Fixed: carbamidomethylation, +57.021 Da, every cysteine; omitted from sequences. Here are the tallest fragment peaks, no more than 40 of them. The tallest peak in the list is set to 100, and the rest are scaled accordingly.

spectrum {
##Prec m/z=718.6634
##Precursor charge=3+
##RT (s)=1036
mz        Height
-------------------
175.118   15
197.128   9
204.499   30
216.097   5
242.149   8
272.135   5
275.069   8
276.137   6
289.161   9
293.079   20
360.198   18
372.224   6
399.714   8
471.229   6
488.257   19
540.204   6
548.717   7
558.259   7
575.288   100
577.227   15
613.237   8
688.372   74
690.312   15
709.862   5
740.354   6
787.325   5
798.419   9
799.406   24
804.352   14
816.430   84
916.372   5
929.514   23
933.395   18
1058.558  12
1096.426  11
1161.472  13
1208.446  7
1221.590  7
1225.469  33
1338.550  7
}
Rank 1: KM[+15.9949]EGDLNEM[+31.9898]EIQLSQANR (90%)
Modified residues: oxidation on M2 and dioxidation on M9
Chemical formula: C85H144N26O35S2
Calculated monoisotopic mass: 2152.9729 Da
Mass error: -2.1 ppm
Bond coverage: 14 of 17
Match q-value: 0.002
Fragment ions: y1+ +R at 175.118, y2+ +N at 289.161, y3+ +A at 360.198, y4+ +Q at 488.257, y5+ +S at 575.288, y6+ +L at 688.372, y7+ +Q at 816.430, y8+ +I at 929.514, y9+ +E at 1058.558, y10+ +M[+31.9898] at 1221.590, b2+ +KM[+15.9949] at 276.137, b5+ +EGD at 577.227, b6+ +L at 690.312, b7+ +N at 804.352, b8+ +E at 933.395, b9+ +M[+31.9898] at 1096.426, b9++ at 548.717, b10+ +E at 1225.469, b10++ at 613.237, b11+ +I at 1338.550, y2-NH3+ at 272.135, y4-NH3+ at 471.229, y5-NH3+ at 558.259, y7-H2O+ at 798.419, y7-NH3+ at 799.406, y7-H2O++ at 399.714, b7-CH4SO+ at 740.354, b7-NH3+ at 787.325, b8-NH3+ at 916.372, b9-NH3++ at 540.204, b10-CH4SO+ at 1161.472, b10-NH3+ at 1208.446, int(SQ) at 216.097, int(IQ) at 242.149, int(EM[+31.9898]-H2O) at 275.069, int(EM[+31.9898]) at 293.079

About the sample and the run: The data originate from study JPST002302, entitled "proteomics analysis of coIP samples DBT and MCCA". This sample is of Mus musculus origin. Sample details: genotype: wild type; treatment: anti-MCCA antibody pull-down. The protease used was trypsin. Fragmentation: HCD; instrument: Q Exactive.